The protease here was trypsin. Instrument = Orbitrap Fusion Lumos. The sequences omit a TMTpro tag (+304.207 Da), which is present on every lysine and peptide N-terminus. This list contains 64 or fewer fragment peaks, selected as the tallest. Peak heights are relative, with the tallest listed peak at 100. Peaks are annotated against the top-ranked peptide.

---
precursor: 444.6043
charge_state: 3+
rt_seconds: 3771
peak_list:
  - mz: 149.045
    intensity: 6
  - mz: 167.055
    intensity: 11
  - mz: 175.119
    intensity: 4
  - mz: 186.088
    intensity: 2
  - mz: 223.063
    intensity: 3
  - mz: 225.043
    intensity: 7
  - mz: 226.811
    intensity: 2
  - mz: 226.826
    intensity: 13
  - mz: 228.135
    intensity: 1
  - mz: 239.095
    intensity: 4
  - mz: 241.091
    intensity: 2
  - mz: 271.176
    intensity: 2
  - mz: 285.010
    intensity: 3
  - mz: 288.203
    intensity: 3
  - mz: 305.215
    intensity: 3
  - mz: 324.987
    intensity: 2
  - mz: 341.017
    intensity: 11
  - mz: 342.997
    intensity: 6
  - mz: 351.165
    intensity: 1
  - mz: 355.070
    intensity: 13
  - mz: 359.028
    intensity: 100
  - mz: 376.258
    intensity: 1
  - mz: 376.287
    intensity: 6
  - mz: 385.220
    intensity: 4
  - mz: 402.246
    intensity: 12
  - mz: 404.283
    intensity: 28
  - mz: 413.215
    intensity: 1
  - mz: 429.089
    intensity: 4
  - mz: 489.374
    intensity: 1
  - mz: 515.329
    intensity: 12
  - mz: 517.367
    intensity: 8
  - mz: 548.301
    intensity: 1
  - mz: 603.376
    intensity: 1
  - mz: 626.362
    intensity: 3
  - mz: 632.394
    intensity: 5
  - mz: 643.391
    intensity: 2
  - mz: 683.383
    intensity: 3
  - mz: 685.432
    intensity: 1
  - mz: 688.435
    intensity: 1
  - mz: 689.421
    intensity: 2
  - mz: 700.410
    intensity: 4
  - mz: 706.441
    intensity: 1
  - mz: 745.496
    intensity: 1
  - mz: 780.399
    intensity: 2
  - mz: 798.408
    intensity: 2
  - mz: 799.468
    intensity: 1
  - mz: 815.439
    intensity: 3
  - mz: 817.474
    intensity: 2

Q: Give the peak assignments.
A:
mz,ion
175.119,y1+
288.203,y2+
402.246,y3+
515.329,y4+
643.391,y5+
700.410,y6+
815.439,y7+
404.283,b1+
517.367,b2+
632.394,b3+
689.421,b4+
817.474,b5+
271.176,y2-NH3+
385.220,y3-NH3+
626.362,y5-NH3+
683.383,y6-NH3+
798.408,y7-NH3+
799.468,b5-H2O+
376.287,a1+
489.374,a2+
413.215,internal GQIN
305.215,whole tag

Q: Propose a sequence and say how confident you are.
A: VIDGQINLR (0.99)

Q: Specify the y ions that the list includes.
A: y1, y2, y3, y4, y5, y6 and y7.

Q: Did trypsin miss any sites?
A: There are none.

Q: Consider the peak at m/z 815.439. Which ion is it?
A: m/z 815.439 is assigned as y7+, that is, the last 7 residues (DGQINLR), charge 1+.

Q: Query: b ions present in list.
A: b1, b2, b3, b4 and b5.